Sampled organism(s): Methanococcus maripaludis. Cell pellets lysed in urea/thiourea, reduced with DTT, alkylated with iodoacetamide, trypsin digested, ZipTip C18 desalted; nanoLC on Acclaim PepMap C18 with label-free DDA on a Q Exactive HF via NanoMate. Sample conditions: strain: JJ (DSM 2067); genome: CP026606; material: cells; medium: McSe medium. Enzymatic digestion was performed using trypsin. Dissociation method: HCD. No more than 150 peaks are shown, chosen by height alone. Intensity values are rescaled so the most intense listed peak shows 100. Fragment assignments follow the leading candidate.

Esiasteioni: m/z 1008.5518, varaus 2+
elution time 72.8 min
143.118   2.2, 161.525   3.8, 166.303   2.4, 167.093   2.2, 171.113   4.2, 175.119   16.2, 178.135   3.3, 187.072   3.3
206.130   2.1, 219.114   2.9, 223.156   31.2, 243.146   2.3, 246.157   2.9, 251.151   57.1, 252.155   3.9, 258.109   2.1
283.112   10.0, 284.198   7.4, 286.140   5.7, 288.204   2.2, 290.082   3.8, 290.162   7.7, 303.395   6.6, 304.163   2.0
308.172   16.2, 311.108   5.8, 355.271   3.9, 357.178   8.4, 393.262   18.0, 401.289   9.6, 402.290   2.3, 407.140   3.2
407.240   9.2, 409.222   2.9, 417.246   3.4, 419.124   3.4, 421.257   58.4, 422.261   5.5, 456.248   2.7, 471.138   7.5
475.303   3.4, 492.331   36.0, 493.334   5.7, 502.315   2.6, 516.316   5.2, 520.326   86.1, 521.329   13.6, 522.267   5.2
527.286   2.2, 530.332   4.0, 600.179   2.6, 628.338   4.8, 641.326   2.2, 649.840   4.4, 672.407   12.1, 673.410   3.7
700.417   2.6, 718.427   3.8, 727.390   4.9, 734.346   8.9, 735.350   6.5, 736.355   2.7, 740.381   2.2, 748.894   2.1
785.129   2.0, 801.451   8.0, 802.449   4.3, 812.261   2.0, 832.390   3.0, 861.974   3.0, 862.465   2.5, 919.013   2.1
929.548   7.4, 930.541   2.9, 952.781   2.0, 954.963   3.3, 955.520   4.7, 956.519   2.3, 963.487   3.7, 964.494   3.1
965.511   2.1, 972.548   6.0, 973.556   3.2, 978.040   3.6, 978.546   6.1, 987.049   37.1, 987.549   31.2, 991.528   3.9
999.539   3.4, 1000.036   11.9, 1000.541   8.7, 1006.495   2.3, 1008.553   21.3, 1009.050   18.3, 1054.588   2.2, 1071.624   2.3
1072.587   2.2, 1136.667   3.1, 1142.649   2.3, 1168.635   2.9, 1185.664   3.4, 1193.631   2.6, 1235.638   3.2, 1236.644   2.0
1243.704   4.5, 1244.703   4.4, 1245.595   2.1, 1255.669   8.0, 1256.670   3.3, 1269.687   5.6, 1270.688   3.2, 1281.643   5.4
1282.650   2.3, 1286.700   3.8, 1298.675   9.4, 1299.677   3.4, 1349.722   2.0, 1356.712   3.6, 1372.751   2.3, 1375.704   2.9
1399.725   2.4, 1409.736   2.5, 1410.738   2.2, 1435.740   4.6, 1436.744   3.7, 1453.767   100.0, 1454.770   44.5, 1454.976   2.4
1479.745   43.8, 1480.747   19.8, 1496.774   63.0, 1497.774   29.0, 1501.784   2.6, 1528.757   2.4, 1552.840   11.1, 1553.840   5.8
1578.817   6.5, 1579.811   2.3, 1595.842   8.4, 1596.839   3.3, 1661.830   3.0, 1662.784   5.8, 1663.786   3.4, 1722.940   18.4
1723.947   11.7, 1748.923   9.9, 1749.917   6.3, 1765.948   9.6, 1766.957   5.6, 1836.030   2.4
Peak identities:
175.12	y1
304.16	y2
417.25	y3
530.33	y4
1072.59	y8
1298.68	y10
649.84	y10 2+
1399.73	y11
1496.77	y12
748.89	y12 2+
1595.84	y13
1765.95	y15
251.15	b2
308.17	b3
421.26	b4
520.33	b5
718.43	b7
1281.64	y10-NH3
641.33	y10-NH3 2+
1479.75	y12-NH3
740.38	y12-NH3 2+
1578.82	y13-NH3
1748.92	y15-NH3
290.16	b3-H2O
502.32	b5-H2O
700.42	b7-H2O
223.16	a2
393.26	a4
492.33	a5
999.54	p-H2O 2+
1000.04	p-NH3 2+
1008.55	p 2+
143.12	internal LG-CO
171.11	internal LG
258.11	internal QE
284.20	internal LGL
252.16	b2 isotope
422.26	b4 isotope
493.33	a5 isotope
521.33	b5 isotope
1000.54	p-NH3 2+ isotope
1009.05	p 2+ isotope
1282.65	y10-NH3 isotope
1299.68	y10 isotope
1480.75	y12-NH3 isotope
1497.77	y12 isotope
1579.81	y13-NH3 isotope
1596.84	y13 isotope
1749.92	y15-NH3 isotope
1766.96	y15 isotope
Peptide call: HLGLVPTPENK[+43.0058]QELLER
Reliability: probable, 85%
Runners-up: another sequence or form - unlikely, 15%
Mass error: +4.5 ppm
Matched intensity: 53%
Measured neutral mass: 2015.089 Da
Order not shown by the fragments: H1-L2, P8-E9, N10-E13